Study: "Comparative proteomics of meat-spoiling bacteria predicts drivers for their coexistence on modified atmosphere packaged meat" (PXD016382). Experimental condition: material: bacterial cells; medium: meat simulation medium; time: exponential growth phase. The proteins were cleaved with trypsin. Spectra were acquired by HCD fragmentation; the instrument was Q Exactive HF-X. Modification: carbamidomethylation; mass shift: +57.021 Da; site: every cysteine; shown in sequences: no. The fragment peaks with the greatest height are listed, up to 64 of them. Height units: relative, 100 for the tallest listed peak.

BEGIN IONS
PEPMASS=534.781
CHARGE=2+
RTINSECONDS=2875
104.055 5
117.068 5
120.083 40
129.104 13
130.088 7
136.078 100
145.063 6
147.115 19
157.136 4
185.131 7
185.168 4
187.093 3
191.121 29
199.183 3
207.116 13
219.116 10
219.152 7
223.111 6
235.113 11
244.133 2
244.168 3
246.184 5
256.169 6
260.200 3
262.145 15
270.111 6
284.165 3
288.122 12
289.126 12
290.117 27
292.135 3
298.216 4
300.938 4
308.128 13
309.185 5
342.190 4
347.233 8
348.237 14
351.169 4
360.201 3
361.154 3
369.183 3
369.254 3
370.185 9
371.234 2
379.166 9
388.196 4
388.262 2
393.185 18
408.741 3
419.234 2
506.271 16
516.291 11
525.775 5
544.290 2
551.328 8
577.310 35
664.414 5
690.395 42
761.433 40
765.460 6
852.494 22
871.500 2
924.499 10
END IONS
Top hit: GSYALALMDK
Match confidence: secure, 99%
Monoisotopic mass: 1067.5321 Da
Backbone bonds with an ion: 8 of 9
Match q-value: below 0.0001
From protein: Glutamine--fructose-6-phosphate aminotransferase [isomerizing] (glmS, A0AAW8RB48)
Location: 155-164
Protein's organism: Carnobacterium divergens
Neutral mass: 1067.547 Da
Ion assignments:
- immonium M, 104.055
- a2, 117.068
- y1-H2O, 129.104
- y1-NH3, 130.088
- immonium Y, 136.078
- b2, 145.063
- y1, 147.115
- int(AL-CO), 157.136
- int(AL), 185.131
- int(YA-CO), 207.116
- int(YA), 235.113
- y2-H2O, 244.133
- int(ALA), 256.169
- y2, 262.145
- b3-H2O, 290.117
- int(LAL), 298.216
- b3, 308.128
- a4, 351.169
- b4-H2O, 361.154
- int(ALAL), 369.254
- b4, 379.166
- y3, 393.185
- int(YALA), 419.234
- y4, 506.271
- precursor-H2O(2+), 525.775
- y5, 577.310
- y6, 690.395
- y7, 761.433
- y8, 924.499